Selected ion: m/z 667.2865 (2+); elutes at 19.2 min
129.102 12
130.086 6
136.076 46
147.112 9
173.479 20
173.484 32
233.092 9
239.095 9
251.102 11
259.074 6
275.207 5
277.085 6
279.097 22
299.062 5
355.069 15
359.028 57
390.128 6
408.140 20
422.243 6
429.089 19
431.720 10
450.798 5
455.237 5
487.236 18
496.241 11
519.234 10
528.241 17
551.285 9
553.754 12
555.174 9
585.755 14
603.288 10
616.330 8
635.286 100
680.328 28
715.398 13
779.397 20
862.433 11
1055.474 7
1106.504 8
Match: YDEM(ox)VEEM(ox)KK (confidence 99%)
Modifications: oxidation on M4 and oxidation on M8
Theoretical neutral mass: 1332.5578 Da
Error: +0.5 ppm
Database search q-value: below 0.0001
Protein match: 14-3-3-like protein (P52908)
Location: 21-30
Organism: Chlamydomonas reinhardtii
Annotated peaks: 147.112: y1, 275.207: y2, 422.243: y3, 551.285: y4, 680.328: y5, 779.397: y6, 1055.474: y8, 528.241: y8 2+, 585.755: y9 2+, 279.097: b2, 408.140: b3, 555.174: b4, 129.102: y1-H2O, 130.086: y1-NH3, 616.330: y5-CH4SO, 715.398: y6-CH4SO, 862.433: y7-CH4SO, 496.241: y8-CH4SO 2+, 519.234: y8-H2O 2+, 1106.504: y9-CH4SO, 553.754: y9-CH4SO 2+, 390.128: b3-H2O, 251.102: a2, 635.286: parent-CH4SO 2+, 136.076: immonium Y

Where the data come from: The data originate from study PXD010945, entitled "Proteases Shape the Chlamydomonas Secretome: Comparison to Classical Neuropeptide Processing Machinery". This one is from Chlamydomonas reinhardtii. Conditions of this sample: material: soluble secretome of mating gametes; extract: SDS-PAGE gel slice, tryptic digest. The protease used was trypsin. How were the spectra acquired? On Orbitrap Fusion, using HCD.